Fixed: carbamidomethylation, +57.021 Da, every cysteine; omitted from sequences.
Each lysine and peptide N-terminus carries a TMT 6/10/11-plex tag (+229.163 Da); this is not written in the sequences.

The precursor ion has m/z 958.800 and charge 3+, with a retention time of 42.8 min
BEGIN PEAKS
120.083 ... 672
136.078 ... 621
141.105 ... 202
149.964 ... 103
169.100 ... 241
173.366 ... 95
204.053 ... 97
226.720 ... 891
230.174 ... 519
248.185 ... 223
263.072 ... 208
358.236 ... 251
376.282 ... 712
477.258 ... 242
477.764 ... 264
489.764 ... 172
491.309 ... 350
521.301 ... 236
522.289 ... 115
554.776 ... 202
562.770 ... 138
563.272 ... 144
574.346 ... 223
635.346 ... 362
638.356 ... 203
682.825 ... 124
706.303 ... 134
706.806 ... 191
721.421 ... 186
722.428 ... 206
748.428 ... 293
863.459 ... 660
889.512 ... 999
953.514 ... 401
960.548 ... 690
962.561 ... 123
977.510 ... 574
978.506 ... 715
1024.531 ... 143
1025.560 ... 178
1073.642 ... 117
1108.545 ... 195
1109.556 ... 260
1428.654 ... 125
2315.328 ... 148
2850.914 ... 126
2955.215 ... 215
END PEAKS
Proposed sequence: QYNLDNMM(ox)DGFYIAPAFM(ox)DK
Confidence: probable
Alternatives: QYNLDNM(ox)MDGFYIAPAFM(ox)DK, unlikely
Positional isomers that this scan does not fully resolve.
Calculated mass: 2873.3480 Da; Explained intensity: 68%; Measured neutral mass: 2873.378 Da
Matched peaks (top candidate):
- immonium F, 120.083
- immonium Y, 136.078
- int AP-CO, 141.105
- int AP, 169.100
- whole tag, 230.174
- int M(ox)D, 263.072
- b(1), 358.236
- y(1), 376.282
- y(6)++, 477.258
- y(6)++ isotope, 477.764
- y(2), 491.309
- b(2), 521.301
- y(3)-CH4SO, 574.346
- b(3), 635.346
- y(3), 638.356
- y(4)-CH4SO, 721.421
- b(4), 748.428
- b(5), 863.459
- y(6)-CH4SO, 889.512
- y(6), 953.514
- y(7)-CH4SO, 960.548
- b(6), 977.510
- y(8)-CH4SO, 1073.642
- b(7), 1108.545
- b(7) isotope, 1109.556

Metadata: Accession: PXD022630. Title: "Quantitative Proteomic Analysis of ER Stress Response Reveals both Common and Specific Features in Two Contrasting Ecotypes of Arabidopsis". The specimen is from Arabidopsis thaliana. Whole 9-day-old seedlings treated 12 h with 5 µg/mL tunicamycin or untreated; urea lysis, TCA precipitation, trypsin digestion, TMT labelling, high-pH reverse-phase fractionation, nanoLC-MS/MS on Q Exactive Plus. Sample conditions: material: whole seedlings. The peptides come from proteins digested with trypsin. Peptides were fragmented with HCD.